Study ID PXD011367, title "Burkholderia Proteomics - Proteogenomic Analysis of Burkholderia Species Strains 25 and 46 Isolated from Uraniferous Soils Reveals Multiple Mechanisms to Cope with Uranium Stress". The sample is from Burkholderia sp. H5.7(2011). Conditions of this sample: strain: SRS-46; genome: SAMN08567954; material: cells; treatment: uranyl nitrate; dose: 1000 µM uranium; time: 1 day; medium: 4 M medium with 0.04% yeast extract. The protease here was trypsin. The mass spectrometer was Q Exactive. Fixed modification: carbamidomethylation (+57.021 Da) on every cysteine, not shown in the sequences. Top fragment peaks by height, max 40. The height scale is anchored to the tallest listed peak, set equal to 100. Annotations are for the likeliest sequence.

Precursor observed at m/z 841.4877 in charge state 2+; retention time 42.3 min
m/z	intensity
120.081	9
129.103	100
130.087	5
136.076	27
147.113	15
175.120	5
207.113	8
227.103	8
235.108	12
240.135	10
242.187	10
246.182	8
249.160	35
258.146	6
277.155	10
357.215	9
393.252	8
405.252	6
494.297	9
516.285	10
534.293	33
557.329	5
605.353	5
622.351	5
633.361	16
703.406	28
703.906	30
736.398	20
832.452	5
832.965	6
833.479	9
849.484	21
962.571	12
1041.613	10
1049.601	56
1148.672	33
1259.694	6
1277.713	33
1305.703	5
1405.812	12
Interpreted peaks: 147.113 y(1); 246.182 y(2); 393.252 y(3); 494.297 y(4); 622.351 y(5); 736.398 y(6); 849.484 y(7); 962.571 y(8); 1049.601 y(9); 1148.672 y(10); 1277.713 y(11); 1405.812 y(12); 703.406 y(12)^2; 277.155 b(2); 405.252 b(3); 534.293 b(4); 633.361 b(5); 833.479 b(7); 129.103 y(1)-18; 130.087 y(1)-17; 832.452 y(7)-17; 1259.694 y(11)-18; 516.285 b(4)-18; 249.160 a(2); 832.965 precursor-17^2; 240.135 int. KE-18; 242.187 int. LK; 258.146 int. KE; 357.215 int. KEV; 120.081 imm. F; 136.076 imm. Y; 703.906 y(12)^2 iso1
Match: YLKEVSLLNQTFVK
Probability: 90%
Modified residues: none
Molecular formula: C79H128N18O22
Theoretical neutral mass: 1680.9451 Da
Intensity explained: 91%
Backbone bonds with an ion: 12 of 13
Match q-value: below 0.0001
Neutral mass: 1680.961 Da
Order taken from the database: Y1-L2